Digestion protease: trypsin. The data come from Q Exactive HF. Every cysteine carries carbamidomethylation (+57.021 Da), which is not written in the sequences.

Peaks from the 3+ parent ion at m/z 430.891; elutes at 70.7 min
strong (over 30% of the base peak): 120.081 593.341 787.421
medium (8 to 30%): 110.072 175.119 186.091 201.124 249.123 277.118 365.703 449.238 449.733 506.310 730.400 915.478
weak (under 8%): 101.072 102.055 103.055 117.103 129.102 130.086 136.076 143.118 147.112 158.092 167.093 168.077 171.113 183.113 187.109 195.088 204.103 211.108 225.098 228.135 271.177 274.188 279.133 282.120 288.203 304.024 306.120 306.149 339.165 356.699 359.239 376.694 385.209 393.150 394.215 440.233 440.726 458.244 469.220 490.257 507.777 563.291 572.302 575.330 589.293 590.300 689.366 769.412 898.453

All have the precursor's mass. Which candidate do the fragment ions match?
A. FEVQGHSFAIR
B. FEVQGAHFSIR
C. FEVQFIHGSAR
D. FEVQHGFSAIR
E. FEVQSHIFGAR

Answer: A
Matches (b and y ions) = 14 for A, 11 for B, 8 for C, 11 for D and 8 for E.

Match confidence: confident
Ion assignments: 101.072: imm(Q), 102.055: imm(E), 110.072: imm(H), 120.081: imm(F), 158.092: y1-NH3, 167.093: internal-GH-CO, 175.119: y1, 195.088: internal-GH, 225.098: internal-HS, 228.135: internal-VQ, 249.123: a2, 271.177: y2-NH3, 277.118: b2, 282.120: internal-GHS, 288.203: y2, 356.699: y6-H2O 2+, 359.239: y3, 365.703: y6 2+, 385.209: y7-H2O 2+, 394.215: y7 2+, 449.238: y8-H2O 2+, 449.733: y8-NH3 2+, 458.244: y8 2+, 506.310: y4, 507.777: y9 2+, 563.291: y10-H2O 2+, 572.302: y10 2+, 575.330: y5-H2O, 593.341: y5, 730.400: y6, 769.412: y7-H2O, 787.421: y7, 898.453: y8-NH3, 915.478: y8